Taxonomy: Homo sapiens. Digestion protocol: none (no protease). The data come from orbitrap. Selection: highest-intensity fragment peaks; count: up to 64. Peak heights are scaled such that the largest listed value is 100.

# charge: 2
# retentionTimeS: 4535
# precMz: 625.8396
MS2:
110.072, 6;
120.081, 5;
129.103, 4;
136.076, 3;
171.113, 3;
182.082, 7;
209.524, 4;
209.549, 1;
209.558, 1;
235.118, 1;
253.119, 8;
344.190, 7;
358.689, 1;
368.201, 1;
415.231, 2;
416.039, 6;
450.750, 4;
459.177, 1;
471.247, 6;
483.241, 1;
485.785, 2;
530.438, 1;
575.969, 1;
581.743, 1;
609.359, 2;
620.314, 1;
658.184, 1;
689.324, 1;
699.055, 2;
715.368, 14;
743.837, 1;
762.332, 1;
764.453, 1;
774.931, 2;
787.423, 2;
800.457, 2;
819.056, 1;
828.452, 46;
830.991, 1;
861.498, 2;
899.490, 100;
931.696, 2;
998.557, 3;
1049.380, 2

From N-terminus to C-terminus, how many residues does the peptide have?
Peptide length = 11 residues.

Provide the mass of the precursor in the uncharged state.
From (m/z − 1.00728) × 2 we get 1249.665 Da.

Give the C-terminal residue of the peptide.
Residue: tyrosine (Y).

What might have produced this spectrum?
HPVHPFLAVAY
Match confidence: 99%
Close rivals: -

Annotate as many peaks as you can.
imm H at 110.072 | imm F at 120.081 | imm Y at 136.076 | int. AV at 171.113 | y1 at 182.082 | b2 at 235.118 | y2 at 253.119 | b4 at 471.247 | b6 at 715.368 | a7 at 800.457 | b7 at 828.452 | b8 at 899.490 | b9 at 998.557

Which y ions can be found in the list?
y1 and y2.

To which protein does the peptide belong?
Intraflagellar transport protein 140 homolog (IFT140, Q96RY7), residues 24 to 34.

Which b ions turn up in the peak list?
b2, b4, b6, b7, b8 and b9.

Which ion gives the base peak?
The peak at m/z 899.490 is b8: the first 8 residues (HPVHPFLA), charge 1+.